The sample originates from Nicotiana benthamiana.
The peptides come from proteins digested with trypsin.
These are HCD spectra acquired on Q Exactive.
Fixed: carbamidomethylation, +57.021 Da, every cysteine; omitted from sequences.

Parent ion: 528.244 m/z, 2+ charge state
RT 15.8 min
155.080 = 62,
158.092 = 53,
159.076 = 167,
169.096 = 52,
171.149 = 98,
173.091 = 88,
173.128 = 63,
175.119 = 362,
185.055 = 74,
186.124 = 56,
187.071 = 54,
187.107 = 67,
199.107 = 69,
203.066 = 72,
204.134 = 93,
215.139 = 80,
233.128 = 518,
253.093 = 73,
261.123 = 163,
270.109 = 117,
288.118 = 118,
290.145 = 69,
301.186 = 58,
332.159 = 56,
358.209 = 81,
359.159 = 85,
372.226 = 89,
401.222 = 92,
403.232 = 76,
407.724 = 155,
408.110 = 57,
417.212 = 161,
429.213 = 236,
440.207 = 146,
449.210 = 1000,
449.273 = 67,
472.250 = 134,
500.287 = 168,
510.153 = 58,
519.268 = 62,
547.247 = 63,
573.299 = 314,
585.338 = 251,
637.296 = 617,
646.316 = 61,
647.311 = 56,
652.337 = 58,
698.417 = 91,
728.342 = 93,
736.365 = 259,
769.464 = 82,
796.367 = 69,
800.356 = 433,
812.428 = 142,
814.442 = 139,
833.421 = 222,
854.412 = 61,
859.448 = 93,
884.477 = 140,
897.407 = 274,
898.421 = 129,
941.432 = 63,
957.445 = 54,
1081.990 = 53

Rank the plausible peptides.
SAPYSM[Oxidation]IDR (0.99)

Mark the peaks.
449.210 y7++; 637.296 y5+; 800.356 y6+; 175.119 y1+; 573.299 y5-CH4SO+; 897.407 y7+; 736.365 y6-CH4SO+; 159.076 b2+; 417.212 y7-CH4SO++; 440.207 y7-H2O++; 403.232 y3+; 290.145 y2+; 332.159 internal-APY; 158.092 y1-NH3+

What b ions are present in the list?
b2.